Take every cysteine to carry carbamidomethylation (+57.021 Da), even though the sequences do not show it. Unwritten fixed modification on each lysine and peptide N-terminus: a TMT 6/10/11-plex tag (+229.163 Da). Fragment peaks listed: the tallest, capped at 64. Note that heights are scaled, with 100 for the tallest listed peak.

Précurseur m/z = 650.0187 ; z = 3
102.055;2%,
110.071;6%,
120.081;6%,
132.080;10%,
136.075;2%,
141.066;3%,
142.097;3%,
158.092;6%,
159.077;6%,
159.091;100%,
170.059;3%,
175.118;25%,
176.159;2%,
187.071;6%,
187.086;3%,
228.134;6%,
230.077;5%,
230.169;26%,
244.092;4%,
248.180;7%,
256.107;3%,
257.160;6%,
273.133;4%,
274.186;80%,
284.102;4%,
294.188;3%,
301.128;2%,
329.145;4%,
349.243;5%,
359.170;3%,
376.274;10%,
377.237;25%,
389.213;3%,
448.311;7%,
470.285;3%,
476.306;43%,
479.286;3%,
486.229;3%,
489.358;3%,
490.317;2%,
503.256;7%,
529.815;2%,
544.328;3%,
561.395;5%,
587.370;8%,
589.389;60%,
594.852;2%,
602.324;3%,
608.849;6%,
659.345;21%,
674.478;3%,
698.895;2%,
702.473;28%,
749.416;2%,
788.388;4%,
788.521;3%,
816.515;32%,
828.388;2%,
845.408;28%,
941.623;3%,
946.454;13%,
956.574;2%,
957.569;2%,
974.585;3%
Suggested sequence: FVLINWTGEGVNDVR
Est. probability: 99%
Not ruled out: n/a
Molecular formula: C86[13C]4H139N22[15N]O25; Monoisotopic mass: 1947.0417 Da; Error: -3.8 ppm; Matched intensity: 85%; Backbone bonds with an ion: 14 of 14; Measured neutral mass: 1947.034 Da; Order taken from the database: none
What each peak is: 102.055 E immonium; 120.081 F immonium; 141.066 TG-H2O internal; 158.092 y_1-NH3; 159.077 TG internal; 159.091 W immonium; 175.118 y_1; 187.071 GE internal; 228.134 IN internal; 230.077 ND internal; 230.169 tag ion; 244.092 GEG internal; 257.160 y_2-NH3; 273.133 NW-CO internal; 274.186 y_2; 301.128 NW internal; 329.145 VND internal; 349.243 a_1; 377.237 b_1; 389.213 y_3; 448.311 a_2; 476.306 b_2; 486.229 y_4-NH3; 503.256 y_4; 561.395 a_3; 589.389 b_3; 602.324 y_5; 659.345 y_6; 674.478 a_4; 702.473 b_4; 788.388 y_7; 788.521 a_5; 816.515 b_5; 828.388 y_8-NH3; 845.408 y_8; 946.454 y_9

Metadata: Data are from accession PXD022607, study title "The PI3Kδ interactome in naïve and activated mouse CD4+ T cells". The sample is from Mus musculus. Conditions of this sample: material: CD4+ T cell blasts; extract: streptavidin affinity purification; mixed: p110δ-AviTag vs control pull-down, unstimulated vs TCR-stimulated. Digestion of the proteins employed trypsin. Mass spectrometer: Q Exactive Plus. Fragmentation method: HCD.